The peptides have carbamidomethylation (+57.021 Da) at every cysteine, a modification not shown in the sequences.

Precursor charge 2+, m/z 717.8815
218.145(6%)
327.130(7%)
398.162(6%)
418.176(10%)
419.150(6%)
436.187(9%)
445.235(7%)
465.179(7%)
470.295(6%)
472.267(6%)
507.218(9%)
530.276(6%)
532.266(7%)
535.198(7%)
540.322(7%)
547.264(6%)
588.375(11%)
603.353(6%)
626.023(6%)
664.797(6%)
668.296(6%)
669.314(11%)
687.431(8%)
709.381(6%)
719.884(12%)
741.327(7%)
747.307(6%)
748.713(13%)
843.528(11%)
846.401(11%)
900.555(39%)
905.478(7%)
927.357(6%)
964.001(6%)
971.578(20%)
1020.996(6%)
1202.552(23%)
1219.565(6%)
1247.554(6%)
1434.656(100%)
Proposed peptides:
  YGN(deam)GAAGGVVNIITK, probability 85%
  another sequence or form, probability 15%
Formula: C63H103N17O21; Monoisotopic mass: 1433.7514 Da; Precursor error: -2.1 ppm; Intensity explained: 21%; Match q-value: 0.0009; Protein match: Ferrienterobactin receptor (fepA, P05825); Position in protein: 155-169; Species: Escherichia coli; Observed mass: 1433.748 Da
Interpreted peaks:
y5 588.375
y6 687.431
prec-NH3^2+ 709.381
y8 843.528
y9 900.555
y10 971.578

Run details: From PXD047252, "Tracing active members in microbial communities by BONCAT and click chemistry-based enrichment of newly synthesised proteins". Organisms in this study: Saccharomyces cerevisiae and Escherichia coli str. K-12 substr. W3110. The protease used was trypsin. MS used: Bruker Daltonics timsTOF series.